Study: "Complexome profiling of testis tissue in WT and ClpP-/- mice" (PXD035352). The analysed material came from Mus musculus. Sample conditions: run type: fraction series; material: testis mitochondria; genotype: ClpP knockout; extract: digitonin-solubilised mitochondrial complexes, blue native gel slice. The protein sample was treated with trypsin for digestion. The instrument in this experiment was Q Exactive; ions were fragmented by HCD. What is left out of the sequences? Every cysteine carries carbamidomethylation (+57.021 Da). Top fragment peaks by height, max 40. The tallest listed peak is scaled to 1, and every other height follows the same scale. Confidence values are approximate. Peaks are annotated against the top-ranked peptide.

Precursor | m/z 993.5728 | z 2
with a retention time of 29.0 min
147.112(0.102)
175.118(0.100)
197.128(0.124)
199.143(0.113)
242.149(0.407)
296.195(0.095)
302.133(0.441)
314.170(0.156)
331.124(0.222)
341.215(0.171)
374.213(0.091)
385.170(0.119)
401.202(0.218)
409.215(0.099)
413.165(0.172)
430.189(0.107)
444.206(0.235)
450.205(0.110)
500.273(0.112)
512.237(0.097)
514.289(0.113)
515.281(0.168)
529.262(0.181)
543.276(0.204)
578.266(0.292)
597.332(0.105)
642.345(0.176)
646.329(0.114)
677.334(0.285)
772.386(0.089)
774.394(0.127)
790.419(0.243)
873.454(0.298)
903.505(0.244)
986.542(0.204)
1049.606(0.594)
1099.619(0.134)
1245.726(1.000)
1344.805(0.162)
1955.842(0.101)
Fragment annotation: 1245.726: y11; 1049.606: y9; 302.133: int. SDV; 242.149: b2; 578.266: int. PQSHQ; 677.334: int. PQSHQV; 444.206: b4; 331.124: int. QSD; 401.202: int. SDVV; 543.276: b5; 642.345: b6; 341.215: int. QVL; 515.281: a5; 1344.805: y12; 314.170: int. DVV; 646.329: int. PVPQSH; 450.205: int. PQSH; 430.189: int. QSDV; 147.112: y1; 296.195: int. VVP
Possible identities:
  LQSDVVVPVPQSHQVLIK (90%)
Chemical formula: C90H152N24O26
Theoretical neutral mass: 1985.1310 Da
Precursor error: +0.0 ppm
Explained intensity: 65%
Bond coverage: 7 of 17
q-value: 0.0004
Protein match: Quinone oxidoreductase (Cryz, P47199)
Protein positions: 24-41
Species: Mus musculus
Precursor neutral mass: 1985.131 Da
Stretches of unproven order: L1-Q2, S3-D4, P8-V9, P10-I17